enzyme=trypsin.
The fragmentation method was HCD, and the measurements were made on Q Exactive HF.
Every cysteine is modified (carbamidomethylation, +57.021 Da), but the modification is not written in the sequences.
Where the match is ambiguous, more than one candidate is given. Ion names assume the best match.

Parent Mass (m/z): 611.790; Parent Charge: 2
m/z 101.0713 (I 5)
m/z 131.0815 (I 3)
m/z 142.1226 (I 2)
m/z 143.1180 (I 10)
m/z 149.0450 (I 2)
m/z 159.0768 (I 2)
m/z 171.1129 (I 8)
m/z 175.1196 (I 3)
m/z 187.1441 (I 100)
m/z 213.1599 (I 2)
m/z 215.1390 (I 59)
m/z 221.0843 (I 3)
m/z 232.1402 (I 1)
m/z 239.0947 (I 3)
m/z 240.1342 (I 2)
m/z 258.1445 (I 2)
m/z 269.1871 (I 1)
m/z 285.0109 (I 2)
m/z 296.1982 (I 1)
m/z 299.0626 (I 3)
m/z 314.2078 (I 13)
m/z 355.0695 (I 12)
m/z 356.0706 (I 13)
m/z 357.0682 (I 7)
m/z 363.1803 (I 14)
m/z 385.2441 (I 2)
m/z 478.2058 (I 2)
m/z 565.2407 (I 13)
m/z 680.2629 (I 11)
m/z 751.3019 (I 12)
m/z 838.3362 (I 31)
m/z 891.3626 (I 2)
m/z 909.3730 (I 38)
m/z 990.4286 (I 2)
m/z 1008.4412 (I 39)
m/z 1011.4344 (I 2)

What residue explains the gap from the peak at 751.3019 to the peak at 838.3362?
Difference 87.0343, in line with serine (S) (residue mass 87.0320).

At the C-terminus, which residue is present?
R, arginine.

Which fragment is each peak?
a2 = 187.1441; b2 = 215.1390; y10 = 1008.4412; y9 = 909.3730; y8 = 838.3362; y3 = 363.1803; y5 = 565.2407; b3 = 314.2078; y7 = 751.3019; y6 = 680.2629; internal VA-CO = 143.1180; internal VA = 171.1129; y1 = 175.1196; internal AS-CO = 131.0815; b4 = 385.2441; y10-H2O = 990.4286; internal VAS = 258.1445; internal AS = 159.0768; y9-H2O = 891.3626; internal IV = 213.1599; internal VAS-H2O = 240.1342; y4 = 478.2058; y2 = 232.1402; b3-H2O = 296.1982

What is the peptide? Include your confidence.
TIVASADSDMGR
Conf.: 99%
Alternative assignments: n/a

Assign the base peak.
Ion a2 is the peak at m/z 187.1441: the first 2 residues (TI), charge 1+, minus CO.

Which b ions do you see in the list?
b2, b3 and b4.

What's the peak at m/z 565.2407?
The ion y5 gives the peak at m/z 565.2407; it corresponds to the last 5 residues (SDMGR), charge 1+.